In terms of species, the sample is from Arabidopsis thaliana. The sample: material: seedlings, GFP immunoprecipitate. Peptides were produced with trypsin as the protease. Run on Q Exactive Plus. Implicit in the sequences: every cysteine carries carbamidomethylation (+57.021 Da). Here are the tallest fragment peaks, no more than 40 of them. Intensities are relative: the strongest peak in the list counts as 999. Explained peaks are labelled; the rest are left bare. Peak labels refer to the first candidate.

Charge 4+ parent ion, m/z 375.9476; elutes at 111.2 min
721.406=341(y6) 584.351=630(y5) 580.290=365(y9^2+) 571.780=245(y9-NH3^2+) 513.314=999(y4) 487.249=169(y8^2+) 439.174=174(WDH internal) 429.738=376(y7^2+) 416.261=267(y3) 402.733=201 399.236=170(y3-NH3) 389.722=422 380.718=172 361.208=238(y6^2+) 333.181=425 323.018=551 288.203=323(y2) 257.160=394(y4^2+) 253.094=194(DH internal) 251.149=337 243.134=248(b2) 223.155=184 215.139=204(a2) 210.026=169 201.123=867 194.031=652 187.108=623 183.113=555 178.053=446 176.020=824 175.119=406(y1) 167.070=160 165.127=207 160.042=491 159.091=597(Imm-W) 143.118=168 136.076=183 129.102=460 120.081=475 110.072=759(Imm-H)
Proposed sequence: IEVWDHHAPQLR
Estimated probability: 99%
Mods: none
Molecular formula: C68H101N21O18
Calculated monoisotopic mass: 1499.7633 Da
Precursor mass error: -1.4 ppm
Share of listed intensity explained: 45%
Cleavages seen: 10 of 11
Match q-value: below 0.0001
Precursor neutral mass: 1499.761 Da